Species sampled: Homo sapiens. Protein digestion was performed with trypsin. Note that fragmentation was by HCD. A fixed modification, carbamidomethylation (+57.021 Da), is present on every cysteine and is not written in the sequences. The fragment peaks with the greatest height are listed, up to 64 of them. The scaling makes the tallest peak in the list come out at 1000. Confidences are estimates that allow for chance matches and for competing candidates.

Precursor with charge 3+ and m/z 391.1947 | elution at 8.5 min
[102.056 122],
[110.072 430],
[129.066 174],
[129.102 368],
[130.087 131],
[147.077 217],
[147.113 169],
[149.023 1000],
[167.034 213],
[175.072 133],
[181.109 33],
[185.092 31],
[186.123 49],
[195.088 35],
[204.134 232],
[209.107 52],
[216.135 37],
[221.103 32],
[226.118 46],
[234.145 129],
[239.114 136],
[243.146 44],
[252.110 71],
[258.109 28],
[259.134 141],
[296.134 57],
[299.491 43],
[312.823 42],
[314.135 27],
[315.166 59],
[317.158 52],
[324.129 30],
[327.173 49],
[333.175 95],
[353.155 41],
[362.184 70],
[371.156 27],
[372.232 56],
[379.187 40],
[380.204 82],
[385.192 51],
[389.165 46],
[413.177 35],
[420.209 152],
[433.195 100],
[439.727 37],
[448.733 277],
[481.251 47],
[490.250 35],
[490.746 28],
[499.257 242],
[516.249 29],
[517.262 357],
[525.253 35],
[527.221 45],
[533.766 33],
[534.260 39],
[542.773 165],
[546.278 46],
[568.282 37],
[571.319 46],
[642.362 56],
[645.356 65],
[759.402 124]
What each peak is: Imm-E 102.056 | Imm-H 110.072 | y(1)-H2O 129.102 | y(1)-NH3 130.087 | a(2) 147.077 | y(1) 147.113 | b(2) 175.072 | internal-PS 185.092 | y(2)-H2O 186.123 | y(2) 204.134 | internal-TH-H2O 221.103 | internal-TH 239.114 | internal-NK 243.146 | internal-HN 252.110 | b(3)-H2O 258.109 | y(5)++ 259.134 | y(8)+++ 299.491 | internal-PSE 314.135 | y(3)-H2O 315.166 | y(3) 333.175 | internal-THN 353.155 | y(10)+++ 362.184 | internal-PSEG 371.156 | y(7)++ 380.204 | p-H2O+++ 385.192 | b(4) 413.177 | y(4) 420.209 | y(8)-H2O++ 439.727 | y(8)++ 448.733 | internal-THNK 481.251 | y(9)-H2O++ 490.250 | y(9)-NH3++ 490.746 | y(9)++ 499.257 | y(5) 517.262 | b(5) 527.221 | y(10)-H2O++ 533.766 | y(10)-NH3++ 534.260 | y(10)++ 542.773 | y(6) 645.356 | y(7) 759.402
Call: SSTHNKPSEGK
Certainty: secure, 99%
Calculated monoisotopic mass: 1170.5629 Da
Cleavages seen: 10 of 10
Protein: SPATS2-like protein (SPATS2L, Q9NUQ6)
Precursor neutral mass: 1170.562 Da
Residues whose order the peaks leave open: none